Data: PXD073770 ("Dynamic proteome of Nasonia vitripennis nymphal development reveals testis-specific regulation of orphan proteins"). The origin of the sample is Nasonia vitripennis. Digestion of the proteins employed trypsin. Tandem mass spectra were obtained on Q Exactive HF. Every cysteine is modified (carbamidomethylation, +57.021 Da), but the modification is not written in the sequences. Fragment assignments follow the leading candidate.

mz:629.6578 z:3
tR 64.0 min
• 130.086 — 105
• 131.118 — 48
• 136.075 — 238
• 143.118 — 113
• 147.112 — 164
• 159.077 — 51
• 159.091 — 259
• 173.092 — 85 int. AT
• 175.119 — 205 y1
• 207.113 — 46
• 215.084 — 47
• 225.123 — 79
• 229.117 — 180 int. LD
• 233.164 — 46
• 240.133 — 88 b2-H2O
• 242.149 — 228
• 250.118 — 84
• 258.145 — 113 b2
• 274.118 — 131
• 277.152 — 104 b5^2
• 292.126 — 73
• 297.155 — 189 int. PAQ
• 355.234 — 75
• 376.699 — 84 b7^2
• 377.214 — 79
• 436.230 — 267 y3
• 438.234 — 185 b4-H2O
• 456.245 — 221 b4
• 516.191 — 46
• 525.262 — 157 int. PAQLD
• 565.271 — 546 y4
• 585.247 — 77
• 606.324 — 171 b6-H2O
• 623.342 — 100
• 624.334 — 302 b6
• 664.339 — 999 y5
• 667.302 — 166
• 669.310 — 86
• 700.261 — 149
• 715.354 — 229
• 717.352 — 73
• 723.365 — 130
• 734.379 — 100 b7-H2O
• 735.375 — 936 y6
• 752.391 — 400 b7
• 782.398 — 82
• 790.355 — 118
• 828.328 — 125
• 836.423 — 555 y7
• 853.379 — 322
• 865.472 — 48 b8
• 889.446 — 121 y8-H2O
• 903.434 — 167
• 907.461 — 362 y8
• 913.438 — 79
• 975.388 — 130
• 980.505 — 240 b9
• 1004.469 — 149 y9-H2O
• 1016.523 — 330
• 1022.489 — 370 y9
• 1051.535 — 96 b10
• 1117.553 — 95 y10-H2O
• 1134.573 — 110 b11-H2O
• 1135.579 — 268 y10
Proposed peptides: {"[Acetyl]-SKPTPAQLDATAVENFR": 0.99}
Mods: acetylation on the N-terminus
Precursor error: -1.0 ppm
Intensity explained: 64%
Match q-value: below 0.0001
Source protein: N-acyl-aliphatic-L-amino acid amidohydrolase (A0A7M7R4K2)
Location: 2-18
Organism: Nasonia vitripennis
Precursor neutral mass: 1885.952 Da
Probably co-isolated: IQLLEEDLER, 2+, precursor 629.34. Ions: b2 242.149, b3 355.234, y6 790.355, y7 903.434, y8 1016.523